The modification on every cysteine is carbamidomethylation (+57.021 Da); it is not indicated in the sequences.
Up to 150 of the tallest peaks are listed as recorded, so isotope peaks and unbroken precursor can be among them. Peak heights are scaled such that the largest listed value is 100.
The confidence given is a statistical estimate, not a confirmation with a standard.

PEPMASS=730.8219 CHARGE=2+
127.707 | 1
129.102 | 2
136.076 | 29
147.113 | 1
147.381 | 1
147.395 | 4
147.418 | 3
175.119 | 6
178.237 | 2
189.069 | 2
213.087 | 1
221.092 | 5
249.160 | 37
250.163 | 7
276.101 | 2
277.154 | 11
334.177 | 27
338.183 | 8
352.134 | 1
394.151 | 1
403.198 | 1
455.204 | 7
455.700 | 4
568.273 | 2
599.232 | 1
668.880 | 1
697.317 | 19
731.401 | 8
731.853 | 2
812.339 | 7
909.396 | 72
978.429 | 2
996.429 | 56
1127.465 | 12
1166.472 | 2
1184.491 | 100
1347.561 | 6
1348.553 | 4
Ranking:
* LYGMSPDETEYR (0.99)
PTMs: none
Formula: C63H93N15O23S
Cleavages seen: 10 of 11
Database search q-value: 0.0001
From protein: tRNA pseudouridine(55) synthase (LOC113496026, A0A7E5VRW1)
Residues: 364-375
Protein's organism: Trichoplusia ni
Observed mass: 1459.629 Da
Residues the ladder does not order: T9-E10
Assigned peaks: 175.119 = y1 +R, 338.183 = y2 +Y, 568.273 = y4 +TE, 697.317 = y5 +E, 812.339 = y6 +D, 909.396 = y7 +P, 455.204 = y7 2+, 996.429 = y8 +S, 1127.465 = y9 +M, 1184.491 = y10 +G, 1347.561 = y11 +Y, 277.154 = b2 +LY, 334.177 = b3 +G, 1166.472 = y10-H2O, 249.160 = a2, 189.069 = int. GM, 213.087 = int. PD, 221.092 = int. YG, 276.101 = int. GMS, 352.134 = int. YGM, 136.076 = immonium Y, 250.163 = a2 isotope, 1348.553 = y11 isotope

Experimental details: Species listed for the study: Spodoptera frugiperda and Trichoplusia ni. Sample conditions: strain: High Five; material: cells; extract: tryptic peptides, high pH reversed-phase prefractionated; method: MaxQuant Andromeda peak list, HCD FTMS. Proteins were proteolysed with trypsin. Where isotope peaks gave a fragment's charge, it was converted to its singly charged m/z.